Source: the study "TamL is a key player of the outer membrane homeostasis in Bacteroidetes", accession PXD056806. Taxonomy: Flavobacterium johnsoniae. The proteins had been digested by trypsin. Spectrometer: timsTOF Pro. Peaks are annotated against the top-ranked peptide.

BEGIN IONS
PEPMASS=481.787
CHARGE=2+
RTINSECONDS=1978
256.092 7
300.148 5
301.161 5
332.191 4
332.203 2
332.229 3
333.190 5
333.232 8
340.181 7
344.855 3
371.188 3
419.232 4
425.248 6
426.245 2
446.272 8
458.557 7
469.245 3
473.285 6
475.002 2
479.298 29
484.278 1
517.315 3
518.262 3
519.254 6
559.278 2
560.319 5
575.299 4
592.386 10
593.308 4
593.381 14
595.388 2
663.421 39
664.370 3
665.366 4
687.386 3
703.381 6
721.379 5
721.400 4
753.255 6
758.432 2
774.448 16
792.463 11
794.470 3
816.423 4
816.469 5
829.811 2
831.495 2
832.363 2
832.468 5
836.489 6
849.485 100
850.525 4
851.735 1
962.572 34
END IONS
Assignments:
y3 +GKK 332.23
y4 +F 479.30
y5 +I 592.39
y6 +A 663.42
y7 +E 792.46
y8 +G 849.49
y8++ 425.25
b4 371.19
b5 +I 484.28
b8 +FGK 816.47
y7-H2O 774.45
y8-NH3 832.47
prec 962.57
int FGK 333.19
Assignment: IGEAIFGKK [99%]
Modifications: none
Chemical formula: C45H75N11O12
Theoretical neutral mass: 961.5597 Da
Intensity explained: 61%
Cleavages seen: 7 of 8
Neutral mass: 961.559 Da
Order taken from the database: G7-K8